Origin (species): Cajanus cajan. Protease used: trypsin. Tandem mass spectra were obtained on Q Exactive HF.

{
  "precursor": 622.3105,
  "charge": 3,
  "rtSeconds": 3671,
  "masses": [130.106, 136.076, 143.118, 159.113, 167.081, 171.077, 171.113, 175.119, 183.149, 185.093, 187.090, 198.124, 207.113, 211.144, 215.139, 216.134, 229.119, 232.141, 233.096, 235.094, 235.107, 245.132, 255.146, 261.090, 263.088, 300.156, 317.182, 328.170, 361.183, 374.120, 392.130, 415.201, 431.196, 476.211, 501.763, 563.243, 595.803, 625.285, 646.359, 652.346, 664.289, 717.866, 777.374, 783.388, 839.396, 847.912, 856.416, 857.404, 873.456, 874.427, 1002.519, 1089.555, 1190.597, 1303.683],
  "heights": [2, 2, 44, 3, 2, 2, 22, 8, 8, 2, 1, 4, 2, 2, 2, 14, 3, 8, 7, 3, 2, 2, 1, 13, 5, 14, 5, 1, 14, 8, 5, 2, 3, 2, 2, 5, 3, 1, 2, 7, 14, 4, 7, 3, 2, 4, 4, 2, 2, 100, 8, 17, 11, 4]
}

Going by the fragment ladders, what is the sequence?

Taking the precursor at m/z 622.3105 with its charge of 3+, we get a neutral mass of 1863.910 Da.

y series from the C-terminal end, starting value H2O + H+ (19.018):
y1 175.119: +156.101 = R
y2 232.141: +57.022 = G
y3 361.183: +129.042 = E
y4 476.211: +115.028 = D
y5 563.243: +87.032 = S
y6 664.289: +101.046 = T
y7 777.374: +113.085 = L/I
y8 874.427: +97.053 = P
y9 1002.519: +128.092 = K
y10 1089.555: +87.036 = S
y11 1190.597: +101.042 = T
y12 1303.683: +113.086 = L/I
Spacing between the final y ion and MH+: 561.23 = a gap, left open

The b series is read from the N-terminus and starts from a proton (1.007):
b2 171.113: +170.106 = a gap that could be A + V, or G + L/I
b3 300.156: +129.043 = E
b4 431.196: +131.040 = M

From b 431.196, y 1303.683 and the neutral mass: 131.05 = M

These singly charged ions give only part of the sequence: {170.106}EMMLTSKPLTSDEGR. Leu and Ile weigh the same, so both are written L.

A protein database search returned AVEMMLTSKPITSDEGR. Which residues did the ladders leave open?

AV accounts for the 170.106 gap (calc. 170.106).
Peptide mass: 1863.907 Da (calculated).

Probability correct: 99%
Ions assigned: 143.118 a2+, 171.113 b2+, 175.119 y1+, 183.149 int. PI-CO, 198.124 int. SK-H2O, 211.144 int. PI, 215.139 int. LT, 216.134 int. SK, 229.119 int. VE, 232.141 y2+, 233.096 int. EM-CO, 235.094 int. MM-CO, 245.132 int. ML, 261.090 int. EM, 263.088 int. MM, 300.156 b3+, 317.182 int. TSK, 361.183 y3+, 374.120 int. EMM-H2O, 392.130 int. EMM, 431.196 b4+, 476.211 y4+, 501.763 y9++, 563.243 y5+, 595.803 y11++, 652.346 y12++, 664.289 y6+, 717.866 y13++, 777.374 y7+, 783.388 y14++, 839.396 y15-NH3++, 847.912 y15++, 856.416 y8-H2O+, 857.404 y8-NH3+, 874.427 y8+, 1002.519 y9+, 1089.555 y10+, 1190.597 y11+, 1303.683 y12+